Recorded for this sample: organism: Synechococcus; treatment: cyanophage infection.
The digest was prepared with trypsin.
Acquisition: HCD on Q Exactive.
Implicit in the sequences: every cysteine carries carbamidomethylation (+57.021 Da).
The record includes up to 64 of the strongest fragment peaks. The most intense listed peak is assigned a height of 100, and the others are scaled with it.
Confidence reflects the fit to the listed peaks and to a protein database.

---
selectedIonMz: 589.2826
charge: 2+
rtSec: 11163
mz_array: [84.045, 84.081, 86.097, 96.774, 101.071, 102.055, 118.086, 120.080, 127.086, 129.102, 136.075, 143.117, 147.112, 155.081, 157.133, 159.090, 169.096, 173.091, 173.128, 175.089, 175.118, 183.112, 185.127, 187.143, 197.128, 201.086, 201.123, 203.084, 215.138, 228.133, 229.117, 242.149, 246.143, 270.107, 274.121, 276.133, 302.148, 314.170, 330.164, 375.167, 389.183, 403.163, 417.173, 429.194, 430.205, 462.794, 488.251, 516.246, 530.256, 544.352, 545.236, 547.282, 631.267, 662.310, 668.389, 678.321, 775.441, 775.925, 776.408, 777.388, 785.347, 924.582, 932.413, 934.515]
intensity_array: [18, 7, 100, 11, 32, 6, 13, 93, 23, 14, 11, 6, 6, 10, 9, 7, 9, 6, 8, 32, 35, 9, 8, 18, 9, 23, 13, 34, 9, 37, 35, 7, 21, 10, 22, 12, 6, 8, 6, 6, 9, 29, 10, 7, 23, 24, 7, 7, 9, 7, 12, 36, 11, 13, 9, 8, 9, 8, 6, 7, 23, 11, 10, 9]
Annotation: y1 +V at 118.086, y2 +Q at 246.143, y5 +PGF at 547.282, y6 +D at 662.310, b2 +AM at 203.084, b3 +A at 274.121, b4 +E at 403.163, b5 +I at 516.246, b6 +D at 631.267, b8 +PG at 785.347, b9 +F at 932.413, y2-18 at 228.133, y2-17 at 229.117, y5-17 at 530.256, a2 at 175.089, a4 at 375.167, a5 at 488.251, int PG-28 at 127.086, int PG at 155.081, int AE-28 at 173.091, int AE at 201.086, int DPG at 270.107, int FQ at 276.133, int PGF at 302.148, int AEI at 314.170, int DPGF at 417.173, int AEID at 429.194, int PGFQ at 430.205, immonium E-18 at 84.045, immonium L/I at 86.097, immonium Q at 101.071, immonium E at 102.055, immonium F at 120.080
Leading candidate: AMAEIDPGFQV (prob. 0.99)
Precursor error: +1.8 ppm | Cleavages seen: 8 of 10 | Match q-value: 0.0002 | Precursor neutral mass: 1176.551 Da | Order taken from the database: A1-M2, P7-G8